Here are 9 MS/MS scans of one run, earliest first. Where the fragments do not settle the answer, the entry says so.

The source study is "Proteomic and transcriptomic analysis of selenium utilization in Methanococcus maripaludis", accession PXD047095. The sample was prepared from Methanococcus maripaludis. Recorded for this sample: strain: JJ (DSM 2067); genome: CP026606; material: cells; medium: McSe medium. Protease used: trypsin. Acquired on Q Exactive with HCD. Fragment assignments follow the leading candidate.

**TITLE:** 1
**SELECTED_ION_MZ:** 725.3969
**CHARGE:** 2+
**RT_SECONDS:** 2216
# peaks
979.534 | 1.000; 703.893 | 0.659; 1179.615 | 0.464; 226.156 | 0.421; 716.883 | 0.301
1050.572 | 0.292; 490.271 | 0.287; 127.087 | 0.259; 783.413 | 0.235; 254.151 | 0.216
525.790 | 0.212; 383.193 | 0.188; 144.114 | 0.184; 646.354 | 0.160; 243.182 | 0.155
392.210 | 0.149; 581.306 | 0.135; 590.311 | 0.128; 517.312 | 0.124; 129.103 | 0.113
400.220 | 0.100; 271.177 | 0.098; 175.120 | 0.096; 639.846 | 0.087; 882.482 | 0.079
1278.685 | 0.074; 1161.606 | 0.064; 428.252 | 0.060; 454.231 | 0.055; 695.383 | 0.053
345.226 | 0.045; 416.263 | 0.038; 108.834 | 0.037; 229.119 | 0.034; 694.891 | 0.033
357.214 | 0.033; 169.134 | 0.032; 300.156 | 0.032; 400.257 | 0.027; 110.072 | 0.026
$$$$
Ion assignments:
110.072	Imm-H
144.114	a1
175.120	y1
229.119	internal VE
243.182	a2
254.151	b2-NH3
271.177	b2
300.156	internal VEA
345.226	y3
383.193	b3-NH3
392.210	y7 2+
400.220	b3
416.263	y4
454.231	b4-NH3
490.271	y9 2+
517.312	y5
525.790	y10 2+
581.306	y11-H2O 2+
590.311	y11 2+
639.846	y12 2+
646.354	y6
716.883	precursor-NH3 2+
783.413	y7
882.482	y8
979.534	y9
1050.572	y10
1161.606	y11-H2O
1179.615	y11
1278.685	y12
Best match: K[+43.0058]VEAPVHETAGLR [85%]; or [+43.0058]-KVEAPVHETAGLR [5%]
Precursor neutral mass: 1448.779 Da

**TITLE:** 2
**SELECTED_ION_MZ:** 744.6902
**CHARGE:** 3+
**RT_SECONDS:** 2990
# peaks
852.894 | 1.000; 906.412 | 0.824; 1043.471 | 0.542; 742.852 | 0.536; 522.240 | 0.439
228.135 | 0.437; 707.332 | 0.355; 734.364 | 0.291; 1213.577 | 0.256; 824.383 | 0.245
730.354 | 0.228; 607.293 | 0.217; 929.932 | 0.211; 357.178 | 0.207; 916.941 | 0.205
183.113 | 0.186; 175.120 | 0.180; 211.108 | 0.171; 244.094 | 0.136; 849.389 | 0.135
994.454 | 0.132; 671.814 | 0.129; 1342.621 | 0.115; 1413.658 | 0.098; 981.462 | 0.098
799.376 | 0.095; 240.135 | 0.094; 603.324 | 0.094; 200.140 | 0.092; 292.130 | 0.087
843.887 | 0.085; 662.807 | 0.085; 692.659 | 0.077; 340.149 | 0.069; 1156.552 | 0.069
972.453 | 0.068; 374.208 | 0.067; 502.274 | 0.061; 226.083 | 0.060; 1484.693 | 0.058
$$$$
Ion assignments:
175.120	y1
200.140	a2
211.108	b2-NH3
226.083	internal NE-H2O
228.135	b2
244.094	internal NE
292.130	internal GYA
340.149	b3-NH3
357.178	b3
502.274	y4
522.240	y9 2+
603.324	y5
607.293	y11 2+
662.807	y12-H2O 2+
671.814	y12 2+
707.332	y13 2+
730.354	b6-H2O
734.364	y6
742.852	y14 2+
824.383	y15 2+
843.887	y16-H2O 2+
849.389	y7
852.894	y16 2+
906.412	y8
929.932	b17 2+
994.454	y18-NH3 2+
1043.471	y9
1156.552	y10
1213.577	y11
1342.621	y12
1413.658	y13
1484.693	y14
Best match: LNEK[+43.0058]GYAAEGLHGDMTQAQR [90%]
Precursor neutral mass: 2231.049 Da

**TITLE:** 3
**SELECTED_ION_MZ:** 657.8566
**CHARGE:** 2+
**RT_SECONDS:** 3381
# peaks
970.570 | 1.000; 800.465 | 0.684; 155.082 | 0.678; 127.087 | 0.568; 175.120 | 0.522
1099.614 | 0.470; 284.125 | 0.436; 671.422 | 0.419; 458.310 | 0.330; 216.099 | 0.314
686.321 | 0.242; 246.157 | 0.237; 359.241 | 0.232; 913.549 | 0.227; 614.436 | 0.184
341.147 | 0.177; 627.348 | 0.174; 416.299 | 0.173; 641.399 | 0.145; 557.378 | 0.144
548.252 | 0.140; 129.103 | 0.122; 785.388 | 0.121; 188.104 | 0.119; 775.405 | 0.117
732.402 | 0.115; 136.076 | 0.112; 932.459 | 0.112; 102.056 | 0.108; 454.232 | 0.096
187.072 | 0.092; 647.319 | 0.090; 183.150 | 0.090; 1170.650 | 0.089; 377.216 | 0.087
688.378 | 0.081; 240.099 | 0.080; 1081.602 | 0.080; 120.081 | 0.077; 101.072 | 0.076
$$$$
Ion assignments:
102.056	Imm-E
175.120	y1
187.072	internal EG
188.104	a2
216.099	b2
246.157	y2
359.241	y3
458.310	y4
557.378	y5
671.422	y6
800.465	y7
913.549	y8
970.570	y9
1081.602	y10-H2O
1099.614	y10
1170.650	y11
Best match: [+43.0058]-TAEGLENVVIAR [65%]
Precursor neutral mass: 1313.699 Da

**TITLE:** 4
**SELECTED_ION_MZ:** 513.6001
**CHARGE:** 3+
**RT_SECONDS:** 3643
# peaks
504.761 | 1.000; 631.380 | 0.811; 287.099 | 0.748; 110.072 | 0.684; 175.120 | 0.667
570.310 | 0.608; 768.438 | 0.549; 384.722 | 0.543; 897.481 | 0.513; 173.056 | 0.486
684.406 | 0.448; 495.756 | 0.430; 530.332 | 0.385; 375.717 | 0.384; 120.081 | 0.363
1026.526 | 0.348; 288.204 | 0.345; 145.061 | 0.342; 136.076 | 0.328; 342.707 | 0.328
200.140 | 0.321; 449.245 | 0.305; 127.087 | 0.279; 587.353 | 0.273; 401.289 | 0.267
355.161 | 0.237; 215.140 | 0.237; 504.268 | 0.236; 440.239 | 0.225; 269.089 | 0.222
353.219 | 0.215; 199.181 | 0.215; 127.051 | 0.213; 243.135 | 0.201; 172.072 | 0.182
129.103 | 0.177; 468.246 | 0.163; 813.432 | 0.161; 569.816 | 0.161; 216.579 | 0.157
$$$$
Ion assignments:
110.072	Imm-H
145.061	a2
172.072	internal GN
173.056	b2
175.120	y1
215.140	internal IE-CO
243.135	internal IE
269.089	b3-H2O
287.099	b3
288.204	y2
375.717	y6-H2O 2+
384.722	y6 2+
401.289	y3
440.239	y7-H2O 2+
449.245	y7 2+
504.761	y8-H2O 2+
530.332	y4
570.310	y9 2+
631.380	y5
768.438	y6
897.481	y7
1026.526	y8
Best match: N[+0.9840]GNIIEEHTEILR [80%]; or NGN[+0.9840]IIEEHTEILR [20%]
Precursor neutral mass: 1537.778 Da

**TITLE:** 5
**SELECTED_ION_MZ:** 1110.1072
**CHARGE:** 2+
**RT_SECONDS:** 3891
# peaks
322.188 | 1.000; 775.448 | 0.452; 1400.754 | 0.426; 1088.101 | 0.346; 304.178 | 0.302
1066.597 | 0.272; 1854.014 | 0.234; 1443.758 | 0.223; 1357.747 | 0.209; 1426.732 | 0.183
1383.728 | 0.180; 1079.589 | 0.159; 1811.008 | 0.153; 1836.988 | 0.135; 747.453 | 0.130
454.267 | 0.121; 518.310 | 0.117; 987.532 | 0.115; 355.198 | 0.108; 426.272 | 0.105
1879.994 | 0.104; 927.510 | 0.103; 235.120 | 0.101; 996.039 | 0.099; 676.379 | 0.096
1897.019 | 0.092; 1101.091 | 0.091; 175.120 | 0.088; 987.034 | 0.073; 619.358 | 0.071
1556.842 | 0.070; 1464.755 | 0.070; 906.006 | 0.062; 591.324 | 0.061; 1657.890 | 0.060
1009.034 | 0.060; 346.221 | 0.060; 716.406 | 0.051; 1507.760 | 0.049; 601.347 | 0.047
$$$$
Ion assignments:
175.120	y1
304.178	b3-H2O
322.188	b3
426.272	internal SKPL
518.310	b5
601.347	b6-H2O
619.358	b6
1009.034	y19-NH3 2+
1101.091	precursor-NH3 2+
1879.994	y18-NH3
1897.019	y18
Best match: AIHPVTAVVGGQSKPLTEEER with an M+1 precursor [60%]
Precursor neutral mass: 2218.200 Da (M+1 peak)

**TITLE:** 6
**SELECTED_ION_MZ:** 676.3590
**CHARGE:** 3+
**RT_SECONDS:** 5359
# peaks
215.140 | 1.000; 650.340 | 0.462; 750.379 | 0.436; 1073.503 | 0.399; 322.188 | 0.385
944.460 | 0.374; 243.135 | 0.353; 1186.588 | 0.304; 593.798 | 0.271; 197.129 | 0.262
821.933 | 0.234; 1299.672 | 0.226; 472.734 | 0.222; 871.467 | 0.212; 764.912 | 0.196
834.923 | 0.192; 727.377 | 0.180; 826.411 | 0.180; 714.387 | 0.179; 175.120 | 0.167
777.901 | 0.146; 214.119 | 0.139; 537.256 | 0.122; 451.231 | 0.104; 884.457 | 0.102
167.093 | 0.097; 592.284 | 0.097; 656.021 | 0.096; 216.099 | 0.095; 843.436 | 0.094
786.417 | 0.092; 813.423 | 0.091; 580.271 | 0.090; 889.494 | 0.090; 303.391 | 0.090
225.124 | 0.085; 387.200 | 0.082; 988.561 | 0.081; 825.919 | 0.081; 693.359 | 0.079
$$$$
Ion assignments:
175.120	y1
214.119	internal VN
215.140	a2
216.099	internal NT
225.124	b2-H2O
243.135	b2
322.188	y2
451.231	y3
580.271	y4
693.359	y5
727.377	y11-NH3 2+
750.379	y6
777.901	y12-NH3 2+
834.923	y13-NH3 2+
843.436	y13 2+
884.457	y14-NH3 2+
Best match: EIVNTK[+100.0160]LIEHGLEEFR [85%]
Precursor neutral mass: 2026.055 Da

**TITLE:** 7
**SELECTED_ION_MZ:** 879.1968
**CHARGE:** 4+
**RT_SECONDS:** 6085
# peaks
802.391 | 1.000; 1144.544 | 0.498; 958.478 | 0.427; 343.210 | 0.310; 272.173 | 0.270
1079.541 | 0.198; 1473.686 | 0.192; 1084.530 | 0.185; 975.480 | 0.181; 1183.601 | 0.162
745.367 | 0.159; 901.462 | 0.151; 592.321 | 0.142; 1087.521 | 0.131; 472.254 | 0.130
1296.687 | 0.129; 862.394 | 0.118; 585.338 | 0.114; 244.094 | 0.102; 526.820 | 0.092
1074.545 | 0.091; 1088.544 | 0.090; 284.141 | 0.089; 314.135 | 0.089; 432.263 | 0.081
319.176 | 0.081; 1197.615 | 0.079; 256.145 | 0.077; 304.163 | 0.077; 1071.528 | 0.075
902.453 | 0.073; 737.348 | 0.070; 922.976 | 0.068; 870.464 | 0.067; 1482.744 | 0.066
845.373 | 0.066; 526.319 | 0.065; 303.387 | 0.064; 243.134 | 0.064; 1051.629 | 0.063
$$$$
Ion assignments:
243.134	internal LE
244.094	internal GEG
272.173	y2
314.135	internal PTD
319.176	b2
343.210	y3
432.263	b3
472.254	y4
585.338	y5
745.367	y6
802.391	y7
845.373	b7-NH3
862.394	b7
901.462	y8
922.976	b16 2+
958.478	y9
975.480	b8
1074.545	b9
1079.541	b19 2+
1087.521	y10
1144.544	y11
1183.601	y22-NH3 2+
Best match: [+43.0058]-KFLEDDAIVGTDIRVEPTDLVGEGVGC[+57.0215]LEAPR [45%]; or K[+43.0058]FLEDDAIVGTDIRVEPTDLVGEGVGC[+57.0215]LEAPR [45%]
Precursor neutral mass: 3512.758 Da

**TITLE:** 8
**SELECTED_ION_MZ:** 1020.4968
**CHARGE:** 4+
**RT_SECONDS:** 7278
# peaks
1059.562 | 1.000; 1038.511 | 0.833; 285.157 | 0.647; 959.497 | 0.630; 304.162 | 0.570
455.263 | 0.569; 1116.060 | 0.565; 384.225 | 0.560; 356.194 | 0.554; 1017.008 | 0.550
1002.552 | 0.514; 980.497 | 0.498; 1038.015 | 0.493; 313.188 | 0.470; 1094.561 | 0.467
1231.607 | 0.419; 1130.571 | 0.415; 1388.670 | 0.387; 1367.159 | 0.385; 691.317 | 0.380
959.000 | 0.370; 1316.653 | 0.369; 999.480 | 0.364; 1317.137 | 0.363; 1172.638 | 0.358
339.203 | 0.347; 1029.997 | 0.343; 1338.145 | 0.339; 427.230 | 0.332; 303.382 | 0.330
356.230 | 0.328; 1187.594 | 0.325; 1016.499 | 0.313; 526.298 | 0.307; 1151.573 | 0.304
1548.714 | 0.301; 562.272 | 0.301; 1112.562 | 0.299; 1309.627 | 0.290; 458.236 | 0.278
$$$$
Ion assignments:
285.157	internal AAAA
313.188	b4
356.230	a5
384.225	b5
455.263	b6
526.298	b7
562.272	y4
691.317	y5
959.000	y15 2+
959.497	y15 2+ isotope
1016.499	y16 2+
1017.008	y16 2+ isotope
1094.561	y18 2+
Best match: AAVAAAASGISVC[+57.0215]M[+15.9949]ATGNSNAGVN[+0.9840]GWYLSQLLHKEYHSR [55%]
Precursor neutral mass: 4077.958 Da

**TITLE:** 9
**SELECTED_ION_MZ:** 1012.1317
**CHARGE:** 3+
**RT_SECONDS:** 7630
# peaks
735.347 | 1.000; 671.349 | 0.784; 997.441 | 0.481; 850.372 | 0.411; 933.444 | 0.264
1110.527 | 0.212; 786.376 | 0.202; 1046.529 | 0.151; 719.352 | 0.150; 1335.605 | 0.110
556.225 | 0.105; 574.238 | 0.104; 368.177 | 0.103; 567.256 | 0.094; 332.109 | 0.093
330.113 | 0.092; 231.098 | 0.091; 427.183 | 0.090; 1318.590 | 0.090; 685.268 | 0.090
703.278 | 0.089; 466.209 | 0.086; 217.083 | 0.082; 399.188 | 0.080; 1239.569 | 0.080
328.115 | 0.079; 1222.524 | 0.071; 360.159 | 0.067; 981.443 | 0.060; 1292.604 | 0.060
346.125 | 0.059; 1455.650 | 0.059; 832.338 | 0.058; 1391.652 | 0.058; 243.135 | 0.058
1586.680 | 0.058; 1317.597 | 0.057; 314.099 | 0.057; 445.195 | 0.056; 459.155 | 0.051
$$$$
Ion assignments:
217.083	b2
231.098	internal TE
243.135	internal LE
314.099	b3-H2O
328.115	internal DTE-H2O
332.109	b3
346.125	internal DTE
360.159	internal LMD
368.177	y7 2+
427.183	b4-H2O
445.195	b4
466.209	y4
556.225	b5-H2O
567.256	y5
574.238	b5
671.349	y7-CH4SO
685.268	b6-H2O
703.278	b6
735.347	y7
786.376	y8-CH4SO
832.338	b7-H2O
850.372	y8
933.444	y9-CH4SO
997.441	y9
1046.529	y10-CH4SO
1110.527	y10
1222.524	b10
1239.569	y11
1317.597	b11-H2O
1318.590	b11-NH3
1335.605	b11
1391.652	y13-CH4SO
1455.650	y13
1586.680	y14
Best match: ESDLEEFSK[+43.0058]NILMDTELFDPATSGM[+15.9949]R [90%]
Precursor neutral mass: 3033.373 Da